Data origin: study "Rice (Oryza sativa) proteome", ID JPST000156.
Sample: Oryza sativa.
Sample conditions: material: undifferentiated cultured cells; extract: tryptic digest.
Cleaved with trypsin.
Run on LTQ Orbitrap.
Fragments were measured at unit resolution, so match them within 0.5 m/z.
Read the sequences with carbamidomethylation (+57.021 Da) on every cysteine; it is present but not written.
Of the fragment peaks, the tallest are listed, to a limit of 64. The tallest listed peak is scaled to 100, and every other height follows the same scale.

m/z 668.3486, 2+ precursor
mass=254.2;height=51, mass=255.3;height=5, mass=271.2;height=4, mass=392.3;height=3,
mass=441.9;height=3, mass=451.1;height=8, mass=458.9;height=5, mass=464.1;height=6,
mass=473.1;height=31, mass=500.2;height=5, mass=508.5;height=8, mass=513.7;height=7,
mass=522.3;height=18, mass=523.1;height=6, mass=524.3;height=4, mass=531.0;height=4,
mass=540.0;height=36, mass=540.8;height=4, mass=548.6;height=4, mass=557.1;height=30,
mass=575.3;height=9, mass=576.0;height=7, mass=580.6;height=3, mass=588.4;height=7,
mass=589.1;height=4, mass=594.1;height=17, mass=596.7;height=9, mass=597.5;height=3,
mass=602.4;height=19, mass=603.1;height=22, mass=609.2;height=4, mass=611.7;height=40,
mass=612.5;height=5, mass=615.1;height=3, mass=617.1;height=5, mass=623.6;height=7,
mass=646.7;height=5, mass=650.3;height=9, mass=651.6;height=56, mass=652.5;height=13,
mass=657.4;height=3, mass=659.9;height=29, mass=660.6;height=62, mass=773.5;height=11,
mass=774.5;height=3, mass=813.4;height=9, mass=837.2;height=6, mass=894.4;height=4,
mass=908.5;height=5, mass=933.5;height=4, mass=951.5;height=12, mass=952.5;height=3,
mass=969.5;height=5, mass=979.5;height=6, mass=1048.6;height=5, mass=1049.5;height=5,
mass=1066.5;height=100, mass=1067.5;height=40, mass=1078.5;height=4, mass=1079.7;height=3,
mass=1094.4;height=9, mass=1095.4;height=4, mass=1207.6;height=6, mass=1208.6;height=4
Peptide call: KLDAAYQEAQAK
Assignment confidence: very likely
Molecular formula: C58H94N16O20
Calculated monoisotopic mass: 1334.6830 Da
Mass error: -0.3 ppm
Explained intensity: 6%
Cleavages seen: 4 of 11
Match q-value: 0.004
Order taken from the database: A5-K12
Fragment ions: b7-NH3 at 773.5, y10 at 1094.4, y9 at 979.5, y11 at 1207.6, y8 at 908.5, y10 M+1 at 1095.4, y11 M+1 at 1208.6, b7-NH3 M+1 at 774.5, y6-NH3 at 657.4